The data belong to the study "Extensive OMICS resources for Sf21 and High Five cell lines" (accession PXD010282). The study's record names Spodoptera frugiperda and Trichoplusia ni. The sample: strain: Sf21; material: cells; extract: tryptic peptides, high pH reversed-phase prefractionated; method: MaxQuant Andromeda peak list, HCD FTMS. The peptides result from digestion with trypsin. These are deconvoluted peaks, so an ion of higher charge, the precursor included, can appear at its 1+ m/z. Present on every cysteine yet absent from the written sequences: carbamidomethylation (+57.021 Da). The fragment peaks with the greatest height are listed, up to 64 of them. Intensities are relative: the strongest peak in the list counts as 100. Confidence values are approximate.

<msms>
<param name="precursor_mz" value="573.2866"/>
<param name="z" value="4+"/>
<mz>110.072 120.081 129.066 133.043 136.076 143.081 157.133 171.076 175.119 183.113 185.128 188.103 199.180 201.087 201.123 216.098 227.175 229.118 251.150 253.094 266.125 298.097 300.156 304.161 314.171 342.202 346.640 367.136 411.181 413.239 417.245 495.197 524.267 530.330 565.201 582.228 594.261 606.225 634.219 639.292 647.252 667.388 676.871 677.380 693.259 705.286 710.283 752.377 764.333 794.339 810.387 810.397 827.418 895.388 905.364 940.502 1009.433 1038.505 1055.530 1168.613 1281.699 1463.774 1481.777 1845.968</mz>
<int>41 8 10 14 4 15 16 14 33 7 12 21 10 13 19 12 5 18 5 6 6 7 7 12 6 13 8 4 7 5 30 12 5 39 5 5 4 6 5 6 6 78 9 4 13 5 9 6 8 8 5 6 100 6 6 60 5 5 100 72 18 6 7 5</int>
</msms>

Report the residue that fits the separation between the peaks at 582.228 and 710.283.
They sit 128.055 apart, and that matches glutamine (Q) (residue mass 128.059).

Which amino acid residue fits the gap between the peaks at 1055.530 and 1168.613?
With a residue mass of 113.084, leucine or isoleucine (L/I) matches the gap of 113.083.

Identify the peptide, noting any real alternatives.
NTNDHQVEALLDICHLLER, probability 0.99

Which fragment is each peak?
y8 1055.530 | y6 827.418 | y5 667.388 | y9 1168.613 | y7 940.502 | immonium H 110.072 | y4 530.330 | y1 175.119 | y3 417.245 | a2 188.103 | int VE-CO 201.123 | y10 1281.699 | int VE 229.118 | int AL-CO 157.133 | immonium C(cam) 133.043 | int EA 201.087 | b6-NH3 693.259 | int LLD 342.202 | y2 304.161 | b2 216.098 | int AL 185.128 | int NDHQ 495.197 | int LL-CO 199.180 | b6 710.283 | y11++ 676.871 | b6-H2O++ 346.640 | int VEA 300.156 | int ICH 411.181 | y12 1481.777 | int CH 298.097 | int DH 253.094 | y12-H2O 1463.774 | int HQ 266.125 | y6-NH3 810.397 | y7+++ 314.171 | y15 1845.968 | b9 1009.433 | int VEAL 413.239 | int LL 227.175 | b5-NH3 565.201 | int ICHL 524.267 | int HL 251.150 | y8-NH3 1038.505 | b5 582.228 | int NDH 367.136

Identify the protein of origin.
Uncharacterized protein LOC118266665 isoform X1 (LOC118266665, A0A9R0D0C8, Spodoptera frugiperda), residues 209 to 227; number of other genes with the same peptide: 1.

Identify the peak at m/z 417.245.
The peak at m/z 417.245 is y3: the last 3 residues (LER), charge 1+.